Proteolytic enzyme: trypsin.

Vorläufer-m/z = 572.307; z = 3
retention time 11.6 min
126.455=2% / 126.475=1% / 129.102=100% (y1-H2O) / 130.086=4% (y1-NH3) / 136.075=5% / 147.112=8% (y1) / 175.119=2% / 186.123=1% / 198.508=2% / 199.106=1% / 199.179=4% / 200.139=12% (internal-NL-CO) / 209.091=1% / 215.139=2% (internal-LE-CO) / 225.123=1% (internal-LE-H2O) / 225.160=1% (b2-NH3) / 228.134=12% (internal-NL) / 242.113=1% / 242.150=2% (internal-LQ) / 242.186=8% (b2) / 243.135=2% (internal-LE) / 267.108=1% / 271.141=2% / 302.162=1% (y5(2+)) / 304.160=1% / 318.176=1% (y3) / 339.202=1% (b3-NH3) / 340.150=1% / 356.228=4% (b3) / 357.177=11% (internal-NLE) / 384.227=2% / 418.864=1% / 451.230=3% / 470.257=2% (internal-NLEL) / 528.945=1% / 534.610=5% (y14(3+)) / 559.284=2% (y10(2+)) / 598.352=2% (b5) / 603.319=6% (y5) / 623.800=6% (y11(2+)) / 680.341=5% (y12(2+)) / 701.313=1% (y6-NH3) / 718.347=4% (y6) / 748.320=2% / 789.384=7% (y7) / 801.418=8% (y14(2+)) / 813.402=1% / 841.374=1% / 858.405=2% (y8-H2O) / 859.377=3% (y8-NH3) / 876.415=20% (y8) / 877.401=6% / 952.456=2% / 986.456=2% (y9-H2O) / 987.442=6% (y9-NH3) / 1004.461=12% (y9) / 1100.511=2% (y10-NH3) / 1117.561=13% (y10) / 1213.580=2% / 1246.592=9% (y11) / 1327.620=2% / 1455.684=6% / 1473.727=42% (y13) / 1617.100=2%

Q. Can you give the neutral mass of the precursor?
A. (m/z − 1.00728) × 3 = 1713.899 Da.

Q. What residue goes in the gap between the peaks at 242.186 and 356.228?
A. The spacing comes out at 114.042. That corresponds to asparagine (N), residue mass 114.043.

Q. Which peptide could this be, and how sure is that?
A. IKNLELQSADREGNK, 0.99